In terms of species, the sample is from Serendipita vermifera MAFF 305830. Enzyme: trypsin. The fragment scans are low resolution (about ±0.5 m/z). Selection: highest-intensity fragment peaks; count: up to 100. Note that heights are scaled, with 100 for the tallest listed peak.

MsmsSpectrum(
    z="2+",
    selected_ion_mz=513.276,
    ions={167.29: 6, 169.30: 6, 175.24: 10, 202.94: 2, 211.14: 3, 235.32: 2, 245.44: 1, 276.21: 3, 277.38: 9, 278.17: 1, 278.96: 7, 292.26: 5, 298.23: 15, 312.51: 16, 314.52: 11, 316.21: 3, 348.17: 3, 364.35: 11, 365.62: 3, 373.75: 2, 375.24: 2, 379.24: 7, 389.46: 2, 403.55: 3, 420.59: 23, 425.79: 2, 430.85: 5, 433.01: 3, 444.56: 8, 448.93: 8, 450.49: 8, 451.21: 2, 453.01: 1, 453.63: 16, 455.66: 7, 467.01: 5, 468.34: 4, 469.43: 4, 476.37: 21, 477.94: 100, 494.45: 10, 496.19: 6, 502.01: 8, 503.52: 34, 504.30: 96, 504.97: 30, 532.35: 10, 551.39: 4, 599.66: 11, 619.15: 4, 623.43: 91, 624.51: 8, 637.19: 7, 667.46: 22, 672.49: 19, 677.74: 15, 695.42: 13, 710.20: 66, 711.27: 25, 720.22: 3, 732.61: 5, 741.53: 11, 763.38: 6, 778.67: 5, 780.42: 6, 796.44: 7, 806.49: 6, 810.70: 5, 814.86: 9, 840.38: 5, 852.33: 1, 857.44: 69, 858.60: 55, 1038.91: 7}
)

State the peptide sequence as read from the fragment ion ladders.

For precursor m/z 513.276 and charge 2+: neutral mass 1024.537 Da.

Take water plus a proton (19.018) as the start and read the y series from the C-terminus:
y1 175.24: +156.22 = R
y2 276.21: +100.97 = T
y3 389.46: +113.25 = L/I
y4 476.37: +86.91 = S
y5 623.43: +147.06 = F
y7 857.44: +234.01 = possibly A + Y, or F + S, or H + P, or M(+15.99) + S
Taking the last y ion from MH+ leaves 168.10 = possibly A + P

For the b series, read from the N-terminus and start from a proton (1.007):
b2 169.30: +168.29 = possibly A + P
b3 316.21: +146.91 = F

Given the precursor mass, the b ion at 316.21 and the y ion at 623.43 break bonds that are 86.91 apart: S

That gives <gap 168.29>FSFSLTR; these steps do not settle the rest. Each L may be isoleucine.

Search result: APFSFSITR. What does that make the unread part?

- AP: calculated 168.090, observed 168.29
Its calculated mass is 1024.534 Da, and the precursor gives 1024.537.

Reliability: 99%
Marked peaks: 175.24 is y1 | 276.21 is y2 | 389.46 is y3 | 476.37 is y4 | 623.43 is y5 | 312.51 is y5++ | 857.44 is y7 | 477.94 is y8++ | 169.30 is b2 | 316.21 is b3 | 298.23 is b3-H2O | 532.35 is b5-H2O | 504.30 is p-H2O++ | 624.51 is y5 iso1